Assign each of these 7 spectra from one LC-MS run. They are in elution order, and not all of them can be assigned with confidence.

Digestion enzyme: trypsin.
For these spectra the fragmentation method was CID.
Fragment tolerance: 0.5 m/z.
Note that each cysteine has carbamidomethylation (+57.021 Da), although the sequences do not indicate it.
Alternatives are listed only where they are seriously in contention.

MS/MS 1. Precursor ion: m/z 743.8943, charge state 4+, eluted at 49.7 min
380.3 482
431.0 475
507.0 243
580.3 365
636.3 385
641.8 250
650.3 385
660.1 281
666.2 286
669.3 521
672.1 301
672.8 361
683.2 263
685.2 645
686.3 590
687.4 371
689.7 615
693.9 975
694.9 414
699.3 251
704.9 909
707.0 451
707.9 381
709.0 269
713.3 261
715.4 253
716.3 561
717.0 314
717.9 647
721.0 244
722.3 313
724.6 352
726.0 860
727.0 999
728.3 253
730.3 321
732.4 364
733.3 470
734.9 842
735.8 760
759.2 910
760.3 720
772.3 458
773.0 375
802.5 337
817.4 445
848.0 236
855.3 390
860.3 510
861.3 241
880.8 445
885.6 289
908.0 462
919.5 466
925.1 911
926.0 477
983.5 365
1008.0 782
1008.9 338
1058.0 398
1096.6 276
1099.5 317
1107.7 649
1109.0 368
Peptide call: SLNDHHVLLEGTLLKPN(deam)MVTPGSENKK, 15%; SLNDHHVLLEGTLLKPNMVTPGSEN(deam)KK, 10%; SLN(deam)DHHVLLEGTLLKPNMVTPGSENKK, 5%
Peak labels, assuming the first:
380.3 482 unassigned
431.0 475 unassigned
507.0 243 unassigned
580.3 365 unassigned
636.3 385 unassigned
641.8 250 unassigned
650.3 385 unassigned
660.1 281 unassigned
666.2 286 unassigned
669.3 521 unassigned
672.1 301 unassigned
672.8 361 unassigned
683.2 263 unassigned
685.2 645 unassigned
686.3 590 unassigned
687.4 371 unassigned
689.7 615 unassigned
693.9 975 unassigned
694.9 414 unassigned
699.3 251 unassigned
704.9 909 unassigned
707.0 451 unassigned
707.9 381 unassigned
709.0 269 unassigned
713.3 261 unassigned
715.4 253 b13^2
716.3 561 y13^2
717.0 314 unassigned
717.9 647 unassigned
721.0 244 unassigned
722.3 313 unassigned
724.6 352 unassigned
726.0 860 unassigned
727.0 999 unassigned
728.3 253 unassigned
730.3 321 unassigned
732.4 364 unassigned
733.3 470 unassigned
734.9 842 unassigned
735.8 760 unassigned
759.2 910 y7
760.3 720 unassigned
772.3 458 b14^2 or y14^2
773.0 375 unassigned
802.5 337 unassigned
817.4 445 unassigned
848.0 236 unassigned
855.3 390 unassigned
860.3 510 y8
861.3 241 y8+i
880.8 445 unassigned
885.6 289 unassigned
908.0 462 y17^2
919.5 466 unassigned
925.1 911 unassigned
926.0 477 unassigned
983.5 365 unassigned
1008.0 782 unassigned
1008.9 338 unassigned
1058.0 398 unassigned
1096.6 276 unassigned
1099.5 317 unassigned
1107.7 649 b20^2
1109.0 368 unassigned

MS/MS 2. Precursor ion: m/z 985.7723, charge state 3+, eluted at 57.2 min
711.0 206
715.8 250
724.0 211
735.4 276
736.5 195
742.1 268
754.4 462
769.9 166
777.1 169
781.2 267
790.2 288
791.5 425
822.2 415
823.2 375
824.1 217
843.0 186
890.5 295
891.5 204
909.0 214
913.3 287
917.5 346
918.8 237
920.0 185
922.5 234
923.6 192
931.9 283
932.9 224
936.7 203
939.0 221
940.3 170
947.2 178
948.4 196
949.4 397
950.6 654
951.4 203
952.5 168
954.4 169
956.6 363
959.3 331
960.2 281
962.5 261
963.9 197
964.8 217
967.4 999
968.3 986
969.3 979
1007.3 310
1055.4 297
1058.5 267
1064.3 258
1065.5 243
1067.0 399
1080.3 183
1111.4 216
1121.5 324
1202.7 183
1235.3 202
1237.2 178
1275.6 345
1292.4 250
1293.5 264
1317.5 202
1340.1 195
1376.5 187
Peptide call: APDTFWQHDMFASQGGGGGGGASSIETGTK isolated at M+1, 90%
Order not fixed by the main ion series: A1-F11, Q14-G17, G21-A22, S24-K30
Peak labels:
711.0 206 y17^2
715.8 250 unassigned
724.0 211 unassigned
735.4 276 y7
736.5 195 unassigned
742.1 268 unassigned
754.4 462 y18^2
769.9 166 unassigned
777.1 169 unassigned
781.2 267 unassigned
790.2 288 unassigned
791.5 425 unassigned
822.2 415 y8
823.2 375 unassigned
824.1 217 unassigned
843.0 186 unassigned
890.5 295 unassigned
891.5 204 unassigned
909.0 214 unassigned
913.3 287 unassigned
917.5 346 b17^2
918.8 237 unassigned
920.0 185 unassigned
922.5 234 unassigned
923.6 192 unassigned
931.9 283 unassigned
932.9 224 unassigned
936.7 203 unassigned
939.0 221 unassigned
940.3 170 unassigned
947.2 178 unassigned
948.4 196 unassigned
949.4 397 unassigned
950.6 654 y10
951.4 203 y10+i
952.5 168 unassigned
954.4 169 unassigned
956.6 363 unassigned
959.3 331 unassigned
960.2 281 unassigned
962.5 261 unassigned
963.9 197 unassigned
964.8 217 unassigned
967.4 999 unassigned
968.3 986 unassigned
969.3 979 unassigned
1007.3 310 y11
1055.4 297 unassigned
1058.5 267 unassigned
1064.3 258 unassigned
1065.5 243 unassigned
1067.0 399 b22^2
1080.3 183 unassigned
1111.4 216 unassigned
1121.5 324 y13
1202.7 183 unassigned
1235.3 202 unassigned
1237.2 178 unassigned
1275.6 345 unassigned
1292.4 250 unassigned
1293.5 264 unassigned
1317.5 202 unassigned
1340.1 195 unassigned
1376.5 187 b11

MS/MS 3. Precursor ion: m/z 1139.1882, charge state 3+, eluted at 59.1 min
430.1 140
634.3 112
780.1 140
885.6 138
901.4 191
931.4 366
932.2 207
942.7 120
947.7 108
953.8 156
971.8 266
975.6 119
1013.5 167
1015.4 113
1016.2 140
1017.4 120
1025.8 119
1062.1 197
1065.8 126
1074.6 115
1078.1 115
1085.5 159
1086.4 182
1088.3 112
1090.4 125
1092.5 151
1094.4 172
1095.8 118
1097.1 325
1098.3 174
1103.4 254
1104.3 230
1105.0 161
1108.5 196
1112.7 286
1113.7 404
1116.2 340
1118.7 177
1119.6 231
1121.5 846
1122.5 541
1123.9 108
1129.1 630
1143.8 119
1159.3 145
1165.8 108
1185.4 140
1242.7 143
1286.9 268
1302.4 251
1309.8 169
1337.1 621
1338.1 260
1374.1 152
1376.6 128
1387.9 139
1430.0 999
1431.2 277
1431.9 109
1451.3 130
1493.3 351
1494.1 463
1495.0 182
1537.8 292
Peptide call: DNLTLWTSDLPEDGGDEN(deam)AKTEESKPAAPEGQ, 60%; DNLTLWTSDLPEDGGDENAKTEESKPAAPEGQ(deam), 5%
Peak labels, assuming the first:
430.1 140 y4
634.3 112 unassigned
780.1 140 unassigned
885.6 138 unassigned
901.4 191 y17^2
931.4 366 b8
932.2 207 unassigned
942.7 120 unassigned
947.7 108 unassigned
953.8 156 unassigned
971.8 266 unassigned
975.6 119 unassigned
1013.5 167 y10
1015.4 113 unassigned
1016.2 140 y20^2
1017.4 120 unassigned
1025.8 119 unassigned
1062.1 197 unassigned
1065.8 126 unassigned
1074.6 115 unassigned
1078.1 115 b20-H2O^2
1085.5 159 unassigned
1086.4 182 unassigned
1088.3 112 unassigned
1090.4 125 unassigned
1092.5 151 unassigned
1094.4 172 unassigned
1095.8 118 unassigned
1097.1 325 unassigned
1098.3 174 unassigned
1103.4 254 unassigned
1104.3 230 unassigned
1105.0 161 unassigned
1108.5 196 unassigned
1112.7 286 unassigned
1113.7 404 unassigned
1116.2 340 unassigned
1118.7 177 unassigned
1119.6 231 unassigned
1121.5 846 unassigned
1122.5 541 unassigned
1123.9 108 unassigned
1129.1 630 y22^2
1143.8 119 unassigned
1159.3 145 unassigned
1165.8 108 unassigned
1185.4 140 y23^2
1242.7 143 unassigned
1286.9 268 y25^2
1302.4 251 unassigned
1309.8 169 unassigned
1337.1 621 y26^2
1338.1 260 unassigned
1374.1 152 b25^2
1376.6 128 unassigned
1387.9 139 unassigned
1430.0 999 y27^2
1431.2 277 unassigned
1431.9 109 unassigned
1451.3 130 unassigned
1493.3 351 unassigned
1494.1 463 b28^2
1495.0 182 unassigned
1537.8 292 unassigned

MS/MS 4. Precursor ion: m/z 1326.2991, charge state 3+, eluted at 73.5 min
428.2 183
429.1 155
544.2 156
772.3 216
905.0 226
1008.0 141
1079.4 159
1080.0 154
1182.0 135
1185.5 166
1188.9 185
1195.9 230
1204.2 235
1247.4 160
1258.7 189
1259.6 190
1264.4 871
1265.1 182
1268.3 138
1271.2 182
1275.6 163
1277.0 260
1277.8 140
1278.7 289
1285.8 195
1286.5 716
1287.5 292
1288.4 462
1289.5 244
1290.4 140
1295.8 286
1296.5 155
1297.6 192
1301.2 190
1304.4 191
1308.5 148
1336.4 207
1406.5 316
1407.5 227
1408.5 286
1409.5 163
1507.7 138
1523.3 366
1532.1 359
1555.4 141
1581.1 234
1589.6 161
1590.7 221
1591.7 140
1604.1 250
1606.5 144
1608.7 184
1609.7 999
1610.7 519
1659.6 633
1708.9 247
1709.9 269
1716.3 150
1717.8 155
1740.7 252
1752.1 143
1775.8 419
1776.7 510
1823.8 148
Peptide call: DAPMFVVGVNEHEYKPDLDIVSNASCTTN(deam)CLAPLAK, 55%; DAPMFVVGVNEHEYKPDLDIVSN(deam)ASCTTNCLAPLAK, 15%; DAPMFVVGVN(deam)EHEYKPDLDIVSNASCTTNCLAPLAK, 10%
Peak labels, assuming the first:
428.2 183 y4
429.1 155 unassigned
544.2 156 b5-H2O
772.3 216 y7
905.0 226 unassigned
1008.0 141 unassigned
1079.4 159 b19^2
1080.0 154 unassigned
1182.0 135 unassigned
1185.5 166 b21^2
1188.9 185 unassigned
1195.9 230 unassigned
1204.2 235 unassigned
1247.4 160 unassigned
1258.7 189 unassigned
1259.6 190 unassigned
1264.4 871 y34^3
1265.1 182 unassigned
1268.3 138 unassigned
1271.2 182 unassigned
1275.6 163 unassigned
1277.0 260 unassigned
1277.8 140 unassigned
1278.7 289 b12-H2O
1285.8 195 b23^2
1286.5 716 unassigned
1287.5 292 unassigned
1288.4 462 y35^3
1289.5 244 unassigned
1290.4 140 unassigned
1295.8 286 unassigned
1296.5 155 b12
1297.6 192 unassigned
1301.2 190 unassigned
1304.4 191 unassigned
1308.5 148 unassigned
1336.4 207 y12
1406.5 316 unassigned
1407.5 227 unassigned
1408.5 286 b13-NH3
1409.5 163 b13-NH3+i
1507.7 138 unassigned
1523.3 366 unassigned
1532.1 359 unassigned
1555.4 141 unassigned
1581.1 234 y28^2
1589.6 161 unassigned
1590.7 221 y15-H2O
1591.7 140 y15-H2O+i
1604.1 250 unassigned
1606.5 144 unassigned
1608.7 184 y15
1609.7 999 y29^2
1610.7 519 unassigned
1659.6 633 unassigned
1708.9 247 unassigned
1709.9 269 unassigned
1716.3 150 unassigned
1717.8 155 unassigned
1740.7 252 unassigned
1752.1 143 unassigned
1775.8 419 unassigned
1776.7 510 unassigned
1823.8 148 b33^2

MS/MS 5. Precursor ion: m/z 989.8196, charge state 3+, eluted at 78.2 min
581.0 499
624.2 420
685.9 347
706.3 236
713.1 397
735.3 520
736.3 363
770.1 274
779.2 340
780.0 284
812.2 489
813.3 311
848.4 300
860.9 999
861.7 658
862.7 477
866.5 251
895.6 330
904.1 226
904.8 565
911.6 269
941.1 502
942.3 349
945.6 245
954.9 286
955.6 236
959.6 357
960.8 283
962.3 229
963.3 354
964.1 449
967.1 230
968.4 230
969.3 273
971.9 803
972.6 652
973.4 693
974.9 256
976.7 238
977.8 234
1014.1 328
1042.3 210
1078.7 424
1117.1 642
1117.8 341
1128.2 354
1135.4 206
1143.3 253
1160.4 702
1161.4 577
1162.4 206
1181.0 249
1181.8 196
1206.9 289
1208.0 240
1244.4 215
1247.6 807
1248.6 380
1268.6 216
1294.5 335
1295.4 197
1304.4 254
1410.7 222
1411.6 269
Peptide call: APN(deam)GDAWVETTTGQQYSPSQIGAFVLTK, 80%
Peak labels:
581.0 499 unassigned
624.2 420 y12^2
685.9 347 unassigned
706.3 236 b14-H2O^2 or y13^2
713.1 397 b7
735.3 520 y7
736.3 363 unassigned
770.1 274 y14^2 or b15-H2O^2
779.2 340 b15^2
780.0 284 unassigned
812.2 489 b8
813.3 311 b8+i
848.4 300 y8
860.9 999 b16^2
861.7 658 unassigned
862.7 477 unassigned
866.5 251 unassigned
895.6 330 unassigned
904.1 226 unassigned
904.8 565 b17^2
911.6 269 unassigned
941.1 502 unassigned
942.3 349 unassigned
945.6 245 unassigned
954.9 286 unassigned
955.6 236 unassigned
959.6 357 unassigned
960.8 283 unassigned
962.3 229 unassigned
963.3 354 y18^2
964.1 449 unassigned
967.1 230 unassigned
968.4 230 unassigned
969.3 273 unassigned
971.9 803 unassigned
972.6 652 unassigned
973.4 693 unassigned
974.9 256 unassigned
976.7 238 unassigned
977.8 234 unassigned
1014.1 328 y19^2
1042.3 210 b10
1078.7 424 y20^2
1117.1 642 b21^2
1117.8 341 unassigned
1128.2 354 y21^2
1135.4 206 unassigned
1143.3 253 b11
1160.4 702 y11
1161.4 577 y11+i
1162.4 206 unassigned
1181.0 249 b23^2
1181.8 196 unassigned
1206.9 289 unassigned
1208.0 240 unassigned
1244.4 215 b12
1247.6 807 y12
1248.6 380 y12+i
1268.6 216 unassigned
1294.5 335 unassigned
1295.4 197 unassigned
1304.4 254 unassigned
1410.7 222 y13
1411.6 269 b27^2 or b14-H2O

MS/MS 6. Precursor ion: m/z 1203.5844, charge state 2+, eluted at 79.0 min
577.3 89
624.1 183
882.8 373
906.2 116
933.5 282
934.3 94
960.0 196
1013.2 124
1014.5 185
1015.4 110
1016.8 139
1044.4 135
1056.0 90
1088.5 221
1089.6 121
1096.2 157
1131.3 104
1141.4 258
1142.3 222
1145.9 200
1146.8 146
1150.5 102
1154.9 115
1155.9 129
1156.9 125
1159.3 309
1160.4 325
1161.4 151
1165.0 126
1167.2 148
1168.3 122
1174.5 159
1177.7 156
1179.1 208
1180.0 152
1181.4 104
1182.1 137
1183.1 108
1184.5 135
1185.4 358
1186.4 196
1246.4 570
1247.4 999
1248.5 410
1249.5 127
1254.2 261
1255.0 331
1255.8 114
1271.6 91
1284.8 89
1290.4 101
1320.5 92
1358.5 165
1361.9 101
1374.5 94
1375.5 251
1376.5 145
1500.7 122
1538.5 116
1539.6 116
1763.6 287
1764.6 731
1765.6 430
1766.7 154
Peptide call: LTYYTPEYQPQ(deam)DTDILAAFR, 85%; LTYYTPEYQ(deam)PQDTDILAAFR, 10%
Order not fixed by the main ion series: L1-T2, P6-E7, Q11-D12, T13-I15, L16-R20
Peak labels, assuming the first:
577.3 89 y5
624.1 183 b5-H2O or y11^2
882.8 373 y15^2
906.2 116 y8
933.5 282 y16^2
934.3 94 unassigned
960.0 196 unassigned
1013.2 124 b8-H2O
1014.5 185 unassigned
1015.4 110 unassigned
1016.8 139 unassigned
1044.4 135 unassigned
1056.0 90 unassigned
1088.5 221 unassigned
1089.6 121 unassigned
1096.2 157 y18^2
1131.3 104 a9
1141.4 258 b9-H2O
1142.3 222 unassigned
1145.9 200 unassigned
1146.8 146 unassigned
1150.5 102 y10
1154.9 115 unassigned
1155.9 129 unassigned
1156.9 125 unassigned
1159.3 309 b9
1160.4 325 unassigned
1161.4 151 unassigned
1165.0 126 unassigned
1167.2 148 unassigned
1168.3 122 unassigned
1174.5 159 unassigned
1177.7 156 unassigned
1179.1 208 unassigned
1180.0 152 unassigned
1181.4 104 unassigned
1182.1 137 unassigned
1183.1 108 unassigned
1184.5 135 unassigned
1185.4 358 unassigned
1186.4 196 unassigned
1246.4 570 unassigned
1247.4 999 y11
1248.5 410 y11+i
1249.5 127 unassigned
1254.2 261 unassigned
1255.0 331 unassigned
1255.8 114 unassigned
1271.6 91 unassigned
1284.8 89 unassigned
1290.4 101 unassigned
1320.5 92 unassigned
1358.5 165 y12-NH3
1361.9 101 unassigned
1374.5 94 unassigned
1375.5 251 y12
1376.5 145 y12+i
1500.7 122 unassigned
1538.5 116 y13
1539.6 116 y13+i
1763.6 287 unassigned
1764.6 731 y15
1765.6 430 y15+i
1766.7 154 unassigned

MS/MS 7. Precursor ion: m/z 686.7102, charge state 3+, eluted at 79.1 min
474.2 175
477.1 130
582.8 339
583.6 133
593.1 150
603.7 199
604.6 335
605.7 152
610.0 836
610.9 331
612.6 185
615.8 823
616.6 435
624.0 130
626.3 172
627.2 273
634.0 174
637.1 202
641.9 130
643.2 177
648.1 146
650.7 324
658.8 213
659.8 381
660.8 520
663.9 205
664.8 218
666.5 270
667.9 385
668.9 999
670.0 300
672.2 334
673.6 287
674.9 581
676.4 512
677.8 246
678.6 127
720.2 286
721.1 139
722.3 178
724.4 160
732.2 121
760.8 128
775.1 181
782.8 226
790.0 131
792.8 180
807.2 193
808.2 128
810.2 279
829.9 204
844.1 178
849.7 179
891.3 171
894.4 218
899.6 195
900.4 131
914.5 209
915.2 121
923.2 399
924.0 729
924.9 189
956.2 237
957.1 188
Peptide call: VIPGLLGGSADLASSN(deam)MTLLK, 95%
Order not fixed by the main ion series: V1-I2, P3-L5, L6-G8, S9-A13, N16-M17, T18-K21
Peak labels:
474.2 175 y4
477.1 130 unassigned
582.8 339 b13^2
583.6 133 unassigned
593.1 150 unassigned
603.7 199 unassigned
604.6 335 unassigned
605.7 152 unassigned
610.0 836 unassigned
610.9 331 unassigned
612.6 185 unassigned
615.8 823 unassigned
616.6 435 unassigned
624.0 130 unassigned
626.3 172 b14^2
627.2 273 unassigned
634.0 174 unassigned
637.1 202 unassigned
641.9 130 unassigned
643.2 177 unassigned
648.1 146 unassigned
650.7 324 unassigned
658.8 213 unassigned
659.8 381 unassigned
660.8 520 unassigned
663.9 205 unassigned
664.8 218 unassigned
666.5 270 unassigned
667.9 385 unassigned
668.9 999 unassigned
670.0 300 unassigned
672.2 334 unassigned
673.6 287 unassigned
674.9 581 unassigned
676.4 512 y13^2
677.8 246 unassigned
678.6 127 unassigned
720.2 286 y6
721.1 139 y6+i
722.3 178 unassigned
724.4 160 unassigned
732.2 121 unassigned
760.8 128 unassigned
775.1 181 unassigned
782.8 226 unassigned
790.0 131 y16^2
792.8 180 unassigned
807.2 193 y7
808.2 128 y7+i
810.2 279 unassigned
829.9 204 unassigned
844.1 178 unassigned
849.7 179 unassigned
891.3 171 unassigned
894.4 218 y8
899.6 195 unassigned
900.4 131 unassigned
914.5 209 unassigned
915.2 121 unassigned
923.2 399 unassigned
924.0 729 y19^2
924.9 189 unassigned
956.2 237 unassigned
957.1 188 unassigned